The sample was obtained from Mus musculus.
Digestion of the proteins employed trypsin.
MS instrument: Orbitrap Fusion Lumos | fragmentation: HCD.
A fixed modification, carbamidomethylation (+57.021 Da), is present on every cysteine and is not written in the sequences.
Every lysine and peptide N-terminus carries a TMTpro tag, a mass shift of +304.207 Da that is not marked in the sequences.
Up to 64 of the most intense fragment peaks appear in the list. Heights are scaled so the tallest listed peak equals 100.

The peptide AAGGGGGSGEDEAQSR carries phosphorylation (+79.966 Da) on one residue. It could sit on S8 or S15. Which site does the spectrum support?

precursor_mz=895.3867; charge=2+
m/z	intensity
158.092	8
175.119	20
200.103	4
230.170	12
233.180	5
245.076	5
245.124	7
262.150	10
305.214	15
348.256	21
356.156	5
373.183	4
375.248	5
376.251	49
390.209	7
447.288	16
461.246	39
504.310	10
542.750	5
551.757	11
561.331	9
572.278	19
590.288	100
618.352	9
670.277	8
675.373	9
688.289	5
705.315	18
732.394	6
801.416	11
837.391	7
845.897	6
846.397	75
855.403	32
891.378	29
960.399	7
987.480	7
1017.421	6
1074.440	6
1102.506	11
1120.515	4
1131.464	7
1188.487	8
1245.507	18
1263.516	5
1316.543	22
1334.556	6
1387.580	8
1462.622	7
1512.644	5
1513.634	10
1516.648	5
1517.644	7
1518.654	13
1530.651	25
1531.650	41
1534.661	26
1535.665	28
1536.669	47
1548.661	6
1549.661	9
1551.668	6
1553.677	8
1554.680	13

It is on S8, making the peptide AAGGGGGS[Phospho]GEDEAQSR. The signal assigned to y4 at 461.246, y5 at 590.288 and y8 at 891.378 is compatible with S8 and not with S15.

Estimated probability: 99%
Fragment annotation:
m/z 590.288: y5
m/z 846.397: precursor-H3PO4^2+
m/z 376.251: b1
m/z 461.246: y4
m/z 891.378: y8
m/z 1316.543: y15-H3PO4
m/z 348.256: a1
m/z 175.119: y1
m/z 572.278: y5-H2O
m/z 705.315: y6
m/z 1245.507: y14-H3PO4
m/z 447.288: b2
m/z 305.214: intact tag
m/z 801.416: b8-H3PO4
m/z 1102.506: b11-H3PO4
m/z 262.150: y2
m/z 504.310: b3
m/z 675.373: b6
m/z 618.352: b5
m/z 561.331: b4
m/z 1188.487: y13-H3PO4
m/z 158.092: y1-NH3
m/z 390.209: y3
m/z 1131.464: y12-H3PO4
m/z 987.480: b10-H3PO4
m/z 960.399: y9-H3PO4
m/z 245.124: y2-NH3
m/z 1017.421: y10-H3PO4
m/z 1074.440: y11-H3PO4
m/z 732.394: b7
m/z 245.076: internal ED
m/z 688.289: y6-NH3
m/z 373.183: y3-NH3
m/z 200.103: internal AQ